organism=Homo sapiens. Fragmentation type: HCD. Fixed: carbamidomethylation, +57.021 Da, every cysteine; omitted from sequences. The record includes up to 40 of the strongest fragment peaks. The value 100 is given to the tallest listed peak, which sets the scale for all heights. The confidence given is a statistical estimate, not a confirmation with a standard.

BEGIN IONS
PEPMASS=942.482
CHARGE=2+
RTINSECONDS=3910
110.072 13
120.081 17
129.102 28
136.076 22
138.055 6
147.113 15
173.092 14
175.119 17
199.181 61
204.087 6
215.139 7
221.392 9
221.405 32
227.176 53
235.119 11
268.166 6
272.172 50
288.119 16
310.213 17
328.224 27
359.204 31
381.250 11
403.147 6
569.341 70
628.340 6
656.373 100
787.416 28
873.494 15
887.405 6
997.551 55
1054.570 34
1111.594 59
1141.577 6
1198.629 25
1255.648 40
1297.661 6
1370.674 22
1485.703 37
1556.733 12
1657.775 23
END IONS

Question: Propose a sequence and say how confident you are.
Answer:
  IITADDGSGGPLMSPLSPR - 0.99

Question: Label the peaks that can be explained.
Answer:
656.373,y6
569.341,y5
199.181,a2
1111.594,y11
997.551,y9
227.176,b2
272.172,y2
1255.648,y13
1485.703,y15
1054.570,y10
359.204,y3
787.416,y7
328.224,b3
1198.629,y12
1657.775,y17
1370.674,y14
175.119,y1
310.213,b3-H2O
288.119,internal-TAD
173.092,internal-TA
1556.733,y16
381.250,b4-H2O
215.139,internal-IT
268.166,internal-GPL
403.147,internal-TADD
887.405,b10

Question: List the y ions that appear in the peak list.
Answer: y1, y2, y3, y5, y6, y7, y9, y10, y11, y12, y13, y14, y15, y16 and y17.